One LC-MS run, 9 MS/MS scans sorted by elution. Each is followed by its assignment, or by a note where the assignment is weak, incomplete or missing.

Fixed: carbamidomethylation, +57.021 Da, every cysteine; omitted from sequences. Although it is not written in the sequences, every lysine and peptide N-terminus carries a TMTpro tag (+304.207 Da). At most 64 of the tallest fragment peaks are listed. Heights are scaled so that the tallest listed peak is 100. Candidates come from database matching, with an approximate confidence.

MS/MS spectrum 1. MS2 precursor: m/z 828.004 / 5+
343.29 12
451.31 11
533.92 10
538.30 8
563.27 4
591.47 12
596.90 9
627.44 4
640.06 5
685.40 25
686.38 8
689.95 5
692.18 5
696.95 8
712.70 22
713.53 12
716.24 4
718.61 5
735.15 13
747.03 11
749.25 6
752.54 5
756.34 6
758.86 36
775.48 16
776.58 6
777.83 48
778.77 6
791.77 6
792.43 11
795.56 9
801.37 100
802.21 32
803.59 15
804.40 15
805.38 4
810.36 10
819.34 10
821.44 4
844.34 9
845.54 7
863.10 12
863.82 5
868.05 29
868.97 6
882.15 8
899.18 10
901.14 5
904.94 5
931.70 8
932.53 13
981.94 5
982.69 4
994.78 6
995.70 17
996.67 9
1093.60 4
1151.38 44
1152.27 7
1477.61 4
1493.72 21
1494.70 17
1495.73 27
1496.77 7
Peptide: LKTDN[+0.9840]AGDQHGGGGGGGGGAGAAGGGGGGENYDDPHK
Reliability: fairly high
Alternative assignments: LKTDNAGDQHGGGGGGGGGAGAAGGGGGGEN[+0.9840]YDDPHK (very low)
Localization is not certain.
Elemental formula: C152[13C]21H266N48[15N]6O63
Calculated mass: 4134.9797 Da
Source protein: Heterogeneous nuclear ribonucleoprotein L (HNRNPL, P14866)
Annotated peaks (first sequence):
y1	451.31
y3	685.40
y3^2	343.29
y7^2	596.90
y9^2	689.95
y10^2	718.61
y11^2	747.03
y12^2	775.48
y15^2	868.05
y29^3	904.94
b4^2	533.92
b5^2	591.47
b19^3	735.15
b20^3	758.86
b21^3	777.83
b22^3	801.37
b24^3	844.34
b25^3	863.10
b34^3	1151.38
y3 13C	686.38

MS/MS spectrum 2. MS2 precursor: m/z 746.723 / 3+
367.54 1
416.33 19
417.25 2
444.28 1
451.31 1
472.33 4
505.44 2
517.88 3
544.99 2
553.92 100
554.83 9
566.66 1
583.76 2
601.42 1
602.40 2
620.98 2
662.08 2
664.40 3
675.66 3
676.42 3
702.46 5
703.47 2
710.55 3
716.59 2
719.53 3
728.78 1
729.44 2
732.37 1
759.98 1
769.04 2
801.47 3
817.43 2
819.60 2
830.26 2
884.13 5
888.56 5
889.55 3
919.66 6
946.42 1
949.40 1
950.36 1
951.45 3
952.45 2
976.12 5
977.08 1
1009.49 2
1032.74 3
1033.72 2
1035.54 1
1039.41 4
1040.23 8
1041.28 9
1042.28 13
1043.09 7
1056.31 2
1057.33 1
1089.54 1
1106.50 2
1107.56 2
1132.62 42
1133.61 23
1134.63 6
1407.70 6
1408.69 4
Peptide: RPSAN[+0.9840]CDPFSVTEALIR
Reliability: high
Alternative assignments: -
Elemental formula: C90[13C]7H157N25[15N]2O31S
Calculated mass: 2237.1435 Da
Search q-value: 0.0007
Source protein: Glutamine synthetase (GLUL, P15104)
Annotated peaks:
y4	472.33
y6	702.46
y7	801.47
y8	888.56
y9	1035.54
y10	1132.62
y12	1407.70
b5^2	416.33
b7	1106.50
b7^2	553.92
b8^2	602.40
b10^2	719.53
b13^2	884.13
b14^2	919.66
b15^2	976.12
b16^2	1032.74
y6 13C	703.47
b7 13C	1107.56
y10 13C	1133.61
y12 13C	1408.69

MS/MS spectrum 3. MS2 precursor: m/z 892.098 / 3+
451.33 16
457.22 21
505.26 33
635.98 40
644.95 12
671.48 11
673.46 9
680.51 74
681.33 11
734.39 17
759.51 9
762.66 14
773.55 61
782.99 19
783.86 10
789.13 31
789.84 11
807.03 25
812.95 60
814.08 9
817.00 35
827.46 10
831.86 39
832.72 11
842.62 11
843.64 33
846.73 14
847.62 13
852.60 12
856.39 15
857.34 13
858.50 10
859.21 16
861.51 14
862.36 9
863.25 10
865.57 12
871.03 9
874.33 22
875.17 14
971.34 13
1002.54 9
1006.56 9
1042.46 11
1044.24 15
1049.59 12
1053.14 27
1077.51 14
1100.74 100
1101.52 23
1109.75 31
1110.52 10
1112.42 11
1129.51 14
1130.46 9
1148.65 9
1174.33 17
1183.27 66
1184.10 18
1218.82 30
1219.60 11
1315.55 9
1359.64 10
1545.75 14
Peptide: AEPPQCTSLAWSADGQTLFAGY
Reliability: fairly high
Alternative assignments: -
Elemental formula: C113[13C]7H177N27[15N]2O38S
Calculated mass: 2673.2706 Da
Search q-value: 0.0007
Source protein: Small ribosomal subunit protein RACK1 (RACK1, P63244)
Peptide ends: one end was not made by the enzyme
Annotated peaks:
y4	457.22
y6	671.48
y8	856.39
y9	971.34
y10	1042.46
y11	1129.51
y12	1315.55
b2	505.26
b5	827.46
b10	1359.64
b10^2	680.51
b11	1545.75
b11^2	773.55
b12^2	817.00
b13^2	852.60
b16^2	1002.54
b17^2	1053.14
b18^2	1109.75
b19^2	1183.27
b20^2	1218.82
b13-H2O^2	843.64
b17-H2O^2	1044.24
b18-H2O^2	1100.74
y11 13C	1130.46

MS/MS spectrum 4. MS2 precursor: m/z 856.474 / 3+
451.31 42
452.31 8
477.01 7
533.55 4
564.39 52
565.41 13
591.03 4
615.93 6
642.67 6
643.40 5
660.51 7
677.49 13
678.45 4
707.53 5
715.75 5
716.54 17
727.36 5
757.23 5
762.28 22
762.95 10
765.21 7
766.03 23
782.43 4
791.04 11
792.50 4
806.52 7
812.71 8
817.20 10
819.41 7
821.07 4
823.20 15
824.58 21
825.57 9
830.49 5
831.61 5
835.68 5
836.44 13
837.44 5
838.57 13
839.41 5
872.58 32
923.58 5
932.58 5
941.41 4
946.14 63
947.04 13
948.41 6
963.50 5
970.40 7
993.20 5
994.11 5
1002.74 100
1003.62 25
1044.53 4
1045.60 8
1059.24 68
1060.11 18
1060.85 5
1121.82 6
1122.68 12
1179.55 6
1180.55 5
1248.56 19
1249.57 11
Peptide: EGDETPN[+0.9840]SIPADIVFIIK
Reliability: medium
Alternative assignments: -
Annotated peaks:
y1	451.31
y2	564.39
y3	677.49
y4	824.58
y5	923.58
b5	836.44
b9	1248.56
b13^2	823.20
b14^2	872.58
b15^2	946.14
b16^2	1002.74
b17^2	1059.24
y4-H2O	806.52
y1 13C	452.31
y2 13C	565.41
y3 13C	678.45
y4 13C	825.57
b5 13C	837.44
b9 13C	1249.57

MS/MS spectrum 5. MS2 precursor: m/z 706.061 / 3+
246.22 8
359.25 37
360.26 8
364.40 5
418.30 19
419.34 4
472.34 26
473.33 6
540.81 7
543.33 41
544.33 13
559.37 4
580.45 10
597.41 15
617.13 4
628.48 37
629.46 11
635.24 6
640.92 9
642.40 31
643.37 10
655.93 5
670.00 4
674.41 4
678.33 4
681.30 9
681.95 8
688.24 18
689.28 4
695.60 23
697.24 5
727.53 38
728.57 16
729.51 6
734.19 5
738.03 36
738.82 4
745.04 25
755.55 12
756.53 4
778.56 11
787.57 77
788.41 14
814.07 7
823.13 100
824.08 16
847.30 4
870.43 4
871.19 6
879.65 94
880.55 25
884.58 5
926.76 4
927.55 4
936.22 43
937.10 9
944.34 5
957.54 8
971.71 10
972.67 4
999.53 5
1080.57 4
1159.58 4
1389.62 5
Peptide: LPIVN[+0.9840]DCDELVAIIAR
Reliability: fairly high
Alternative assignments: -
Elemental formula: C87[13C]7H159N21[15N]2O29S
Calculated mass: 2115.1570 Da
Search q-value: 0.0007
Source protein: Inosine-5'-monophosphate dehydrogenase 1 (IMPDH1, P20839)
Annotated peaks:
y2	246.22
y3	359.25
y4	472.34
y5	543.33
y6	642.40
y7	755.55
y8	884.58
y9	999.53
y10	1159.58
y10^2	580.45
y12	1389.62
y12^2	695.60
y13^2	745.04
b1	418.30
b3	628.48
b4	727.53
b6	957.54
b9^2	681.30
b10^2	738.03
b11^2	787.57
b12^2	823.13
b13^2	879.65
b14^2	936.22
b15^2	971.71
b11-H2O^2	778.56
b12-H2O^2	814.07
y3 13C	360.26
b1 13C	419.34
y4 13C	473.33
y5 13C	544.33
b3 13C	629.46
y6 13C	643.37
b4 13C	728.57
y7 13C	756.53

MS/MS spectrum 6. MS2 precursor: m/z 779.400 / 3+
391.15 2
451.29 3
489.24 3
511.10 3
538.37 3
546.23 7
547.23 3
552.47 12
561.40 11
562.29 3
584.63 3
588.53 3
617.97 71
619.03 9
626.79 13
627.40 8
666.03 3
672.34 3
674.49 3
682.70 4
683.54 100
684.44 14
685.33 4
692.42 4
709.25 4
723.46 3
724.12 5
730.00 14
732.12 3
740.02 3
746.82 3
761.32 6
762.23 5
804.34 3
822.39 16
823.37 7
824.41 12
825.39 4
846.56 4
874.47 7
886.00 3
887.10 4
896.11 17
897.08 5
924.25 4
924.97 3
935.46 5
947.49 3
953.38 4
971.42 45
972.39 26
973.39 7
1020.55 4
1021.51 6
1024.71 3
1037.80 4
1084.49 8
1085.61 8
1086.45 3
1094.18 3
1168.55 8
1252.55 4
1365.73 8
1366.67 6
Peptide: VEGSFPVTMLPGDGVGPELM
Reliability: fairly high
Alternative assignments: -
Elemental formula: C98[13C]7H167N21[15N]2O32S2
Calculated mass: 2335.1764 Da
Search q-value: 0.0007
Source protein: Isocitrate dehydrogenase [NAD] subunit beta, mitochondrial (IDH3B, O43837)
Peptide ends: one end was not made by the enzyme
Annotated peaks:
y4	489.24
y5	546.23
y9	874.47
y10	971.42
y11	1084.49
b5	824.41
b7	1020.55
b8^2	561.40
b9	1252.55
b9^2	626.79
b10	1365.73
b10^2	683.54
b14^2	846.56
b15^2	896.11
b19^2	1094.18
y10-H2O	953.38
b9-H2O^2	617.97
y5 13C	547.23
b5 13C	825.39
y10 13C	972.39
b10 13C	1366.67

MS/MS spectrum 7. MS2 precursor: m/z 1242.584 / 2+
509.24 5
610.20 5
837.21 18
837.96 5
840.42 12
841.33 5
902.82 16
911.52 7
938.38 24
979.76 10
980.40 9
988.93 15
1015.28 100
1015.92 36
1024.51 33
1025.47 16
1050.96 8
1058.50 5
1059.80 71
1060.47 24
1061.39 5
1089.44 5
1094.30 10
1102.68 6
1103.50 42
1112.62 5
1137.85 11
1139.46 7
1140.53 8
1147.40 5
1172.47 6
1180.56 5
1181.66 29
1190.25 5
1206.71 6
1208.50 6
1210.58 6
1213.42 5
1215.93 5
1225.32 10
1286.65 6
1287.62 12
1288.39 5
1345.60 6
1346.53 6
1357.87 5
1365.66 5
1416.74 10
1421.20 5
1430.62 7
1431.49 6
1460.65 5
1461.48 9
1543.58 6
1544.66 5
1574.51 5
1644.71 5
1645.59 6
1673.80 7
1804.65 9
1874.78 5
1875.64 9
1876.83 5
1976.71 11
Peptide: LCYVALDFEQEMATAASSSS
Reliability: fairly high
Alternative assignments: -
Elemental formula: C100[13C]7H167N23[15N]2O38S2
Calculated mass: 2483.1521 Da
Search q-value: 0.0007
Peptide ends: one end was not made by the enzyme
Annotated peaks:
y6	509.24
y7	610.20
y13	1345.60
y14	1460.65
y16	1644.71
b4	840.42
b5	911.52
b6	1024.51
b7	1139.46
b8	1286.65
b13	1874.78
y12-H2O	1180.56
b4 13C	841.33
b6 13C	1025.47
y13 13C	1346.53
y16 13C	1645.59

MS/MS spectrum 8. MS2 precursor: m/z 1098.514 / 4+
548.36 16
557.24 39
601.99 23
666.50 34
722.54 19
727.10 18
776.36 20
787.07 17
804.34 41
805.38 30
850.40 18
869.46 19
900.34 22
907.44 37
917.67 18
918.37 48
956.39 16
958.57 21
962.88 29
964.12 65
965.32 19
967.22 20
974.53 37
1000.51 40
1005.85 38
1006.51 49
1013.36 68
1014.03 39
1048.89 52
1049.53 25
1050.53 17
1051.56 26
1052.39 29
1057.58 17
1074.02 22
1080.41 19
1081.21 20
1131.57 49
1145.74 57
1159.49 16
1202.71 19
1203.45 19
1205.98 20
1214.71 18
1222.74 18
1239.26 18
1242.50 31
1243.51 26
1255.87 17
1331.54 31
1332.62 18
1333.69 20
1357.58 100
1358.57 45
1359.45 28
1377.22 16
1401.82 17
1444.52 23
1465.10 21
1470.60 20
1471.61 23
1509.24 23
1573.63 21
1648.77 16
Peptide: SLGQNPTEAELQDM[+15.9949]INEVDADGN[+0.9840]GTIDFPEFLTMMAR
Reliability: low
Alternative assignments: SLGQNPTEAELQDM[+15.9949]IN[+0.9840]EVDADGNGTIDFPEFLTMMAR (very low)
Localization is not certain.
Annotated peaks (first sequence):
y7	869.46
y9^2	548.36
y10	1242.50
y11	1357.58
y12	1470.60
y17^2	958.57
y19^2	1051.56
y22^2	1222.74
b5	804.34
b8	1131.57
b10	1331.54
b18^2	1145.74
b19^2	1203.45
b28^2	1648.77
y26-H2O^2	1465.10
a5	776.36
a7 or b15^2	974.53
y10 13C	1243.51
b10 13C	1332.62
y11 13C	1358.57
y12 13C	1471.61

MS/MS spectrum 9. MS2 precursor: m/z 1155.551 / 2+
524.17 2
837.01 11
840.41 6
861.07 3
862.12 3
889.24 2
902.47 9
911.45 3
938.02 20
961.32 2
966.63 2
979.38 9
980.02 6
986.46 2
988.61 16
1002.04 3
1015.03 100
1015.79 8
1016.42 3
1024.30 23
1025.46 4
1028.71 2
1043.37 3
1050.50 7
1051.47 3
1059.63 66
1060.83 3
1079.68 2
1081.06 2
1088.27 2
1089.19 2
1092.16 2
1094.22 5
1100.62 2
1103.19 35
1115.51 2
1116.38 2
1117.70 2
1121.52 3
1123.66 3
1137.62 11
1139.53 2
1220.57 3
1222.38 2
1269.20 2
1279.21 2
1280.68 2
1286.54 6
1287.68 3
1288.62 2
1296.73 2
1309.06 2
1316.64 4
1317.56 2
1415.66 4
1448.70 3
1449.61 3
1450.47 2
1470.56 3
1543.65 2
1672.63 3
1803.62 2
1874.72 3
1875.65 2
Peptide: LCYVALDFEQEMATAASS
Reliability: fairly high
Alternative assignments: -
Elemental formula: C94[13C]7H157N21[15N]2O34S2
Calculated mass: 2309.0880 Da
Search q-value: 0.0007
Peptide ends: one end was not made by the enzyme
Annotated peaks:
y10	1024.30
y14	1470.56
b4	840.41
b5	911.45
b7	1139.53
b9	1415.66
b10	1543.65
b11	1672.63
b12	1803.62
b7-H2O	1121.52
y17-H2O^2 or b13^2	938.02
y10 13C	1025.46

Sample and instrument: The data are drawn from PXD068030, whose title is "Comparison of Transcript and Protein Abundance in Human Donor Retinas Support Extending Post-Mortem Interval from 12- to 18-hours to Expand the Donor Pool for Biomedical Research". This sample is of Homo sapiens origin. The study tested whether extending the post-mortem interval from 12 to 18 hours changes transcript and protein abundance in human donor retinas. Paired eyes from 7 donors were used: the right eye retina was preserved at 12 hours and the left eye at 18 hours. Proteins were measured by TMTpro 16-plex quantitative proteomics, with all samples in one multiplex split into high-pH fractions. The sample: material: retina (macular punch inferior to fovea); mixed in multiplex: post-mortem interval 12 h and 18 h, 7 donors; fraction: high pH fraction 24% acetonitrile. The digest was prepared with trypsin. Acquired on Orbitrap Eclipse with CID. Fragment m/z values are accurate only to about 0.5.